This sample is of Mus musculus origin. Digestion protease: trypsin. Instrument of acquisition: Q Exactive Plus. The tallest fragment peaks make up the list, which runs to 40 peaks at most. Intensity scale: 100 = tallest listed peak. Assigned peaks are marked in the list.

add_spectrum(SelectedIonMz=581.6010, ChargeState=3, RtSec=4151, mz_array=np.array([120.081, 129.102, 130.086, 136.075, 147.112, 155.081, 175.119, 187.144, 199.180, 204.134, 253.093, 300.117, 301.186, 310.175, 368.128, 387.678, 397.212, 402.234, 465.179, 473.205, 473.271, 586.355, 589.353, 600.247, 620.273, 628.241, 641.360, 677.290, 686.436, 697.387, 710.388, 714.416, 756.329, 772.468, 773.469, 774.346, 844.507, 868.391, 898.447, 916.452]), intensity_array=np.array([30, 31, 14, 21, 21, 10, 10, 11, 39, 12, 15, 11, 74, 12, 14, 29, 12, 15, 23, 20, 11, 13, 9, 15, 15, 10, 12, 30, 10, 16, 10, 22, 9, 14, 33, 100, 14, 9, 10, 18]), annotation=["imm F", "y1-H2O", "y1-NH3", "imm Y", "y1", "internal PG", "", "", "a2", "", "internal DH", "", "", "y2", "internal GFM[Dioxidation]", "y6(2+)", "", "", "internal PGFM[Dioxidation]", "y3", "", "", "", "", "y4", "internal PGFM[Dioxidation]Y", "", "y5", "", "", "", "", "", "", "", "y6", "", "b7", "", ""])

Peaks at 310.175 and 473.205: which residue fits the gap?
Here the gap is 163.030, a match for methionine (M) with dioxidation with its residue mass of 163.030.

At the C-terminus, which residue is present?
K (lysine).

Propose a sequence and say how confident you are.
LLDHM[Oxidation]QNTPGFM[Dioxidation]YK (fairly confident, 85%) or something else (doubtful, 15%)

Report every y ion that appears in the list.
y1, y2, y3, y4, y5 and y6.

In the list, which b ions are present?
b7.